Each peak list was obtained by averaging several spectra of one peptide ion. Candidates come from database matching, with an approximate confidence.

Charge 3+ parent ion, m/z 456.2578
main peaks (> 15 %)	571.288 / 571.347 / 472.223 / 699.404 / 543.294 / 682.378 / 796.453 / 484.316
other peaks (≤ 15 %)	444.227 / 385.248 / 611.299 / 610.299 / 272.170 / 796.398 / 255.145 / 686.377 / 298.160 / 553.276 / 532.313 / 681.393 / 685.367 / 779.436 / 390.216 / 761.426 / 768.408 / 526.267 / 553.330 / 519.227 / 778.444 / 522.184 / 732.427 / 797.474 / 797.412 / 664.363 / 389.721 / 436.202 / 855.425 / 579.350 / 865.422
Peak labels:
272.170	y2 +PR
385.248	y3 +I
484.316	y4 +V
571.347	y5 +S
699.404	y6 +Q
796.453	y7 +P
472.223	b3 +RWE
571.288	b4 +V
796.398	b6 +PQ
681.393	y6-H2O
682.378	y6-NH3
778.444	y7-H2O
779.436	y7-NH3
390.216	y7-NH3(2+)
553.276	b4-H2O
865.422	b7-H2O
444.227	a3
543.294	a4
768.408	a6
797.412	b6 M+1
Match: RWEVPQSVIPR, confident
PTMs: none
Elemental formula: C62H99N19O16
Monoisotopic mass: 1365.7517 Da
Intensity explained: 82%
Backbone bonds with an ion: 7 of 10
Order not fixed by the main ion series: R1-E3, P10-R11

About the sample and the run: Sample source (organism): Zea mays. Fragmentation: CID.